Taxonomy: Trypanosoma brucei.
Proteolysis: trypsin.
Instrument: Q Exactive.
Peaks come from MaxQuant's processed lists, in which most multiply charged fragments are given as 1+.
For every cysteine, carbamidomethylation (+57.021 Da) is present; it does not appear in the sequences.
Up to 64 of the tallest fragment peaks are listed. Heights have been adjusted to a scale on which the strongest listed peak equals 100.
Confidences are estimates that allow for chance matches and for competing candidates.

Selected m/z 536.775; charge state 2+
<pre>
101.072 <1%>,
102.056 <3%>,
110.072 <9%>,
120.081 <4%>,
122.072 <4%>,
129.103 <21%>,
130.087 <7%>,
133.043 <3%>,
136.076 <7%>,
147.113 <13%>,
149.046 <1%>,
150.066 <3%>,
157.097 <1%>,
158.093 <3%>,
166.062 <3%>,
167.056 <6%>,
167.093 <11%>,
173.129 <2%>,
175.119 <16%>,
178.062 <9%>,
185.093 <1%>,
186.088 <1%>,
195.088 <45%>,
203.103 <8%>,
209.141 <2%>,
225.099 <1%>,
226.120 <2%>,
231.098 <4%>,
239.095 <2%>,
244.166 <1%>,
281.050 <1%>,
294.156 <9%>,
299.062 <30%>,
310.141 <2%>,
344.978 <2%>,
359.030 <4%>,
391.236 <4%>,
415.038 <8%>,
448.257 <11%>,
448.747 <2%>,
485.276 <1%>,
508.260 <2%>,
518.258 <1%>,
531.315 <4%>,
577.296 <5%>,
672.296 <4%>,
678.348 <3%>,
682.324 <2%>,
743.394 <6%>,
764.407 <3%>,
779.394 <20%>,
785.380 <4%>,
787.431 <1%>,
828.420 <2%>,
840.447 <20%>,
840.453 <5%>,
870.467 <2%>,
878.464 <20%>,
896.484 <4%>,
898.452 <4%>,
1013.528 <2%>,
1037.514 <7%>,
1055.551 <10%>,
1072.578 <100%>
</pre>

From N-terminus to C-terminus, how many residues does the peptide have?
10 residues.

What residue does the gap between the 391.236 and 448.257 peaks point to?
Gap: 57.021 | Match: glycine (G) | Residue mass: 57.021

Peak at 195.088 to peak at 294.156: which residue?
Observed 99.068, residue mass 99.068, matched to valine (V).

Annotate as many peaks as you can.
y1 +K = 147.113 | y3 +PF = 391.236 | y4 +G = 448.257 | y5 +E = 577.296 | y6 +T = 678.348 | y7 +T = 779.394 | y8 +V = 878.464 | y9^2+ +H = 508.260 | b2 +GH = 195.088 | b3 +V = 294.156 | b7 = 682.324 | y1-H2O = 129.103 | y1-NH3 = 130.087 | a2 = 167.093 | Imm-E = 102.056 | Imm-H = 110.072 | Imm-F = 120.081

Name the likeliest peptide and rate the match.
GHVTTEGPFK, very high, 99%

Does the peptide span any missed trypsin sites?
No.

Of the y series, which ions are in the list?
y1, y3, y4, y5, y6, y7, y8 and y9.

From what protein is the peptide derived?
Valine--tRNA ligase, mitochondrial (Tb06.26G9.740, Q587B4), residues 327 to 336.

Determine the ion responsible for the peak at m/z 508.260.
mz=508.260; ion=y9^2+; description=the last 9 residues (HVTTEGPFK), charge 2+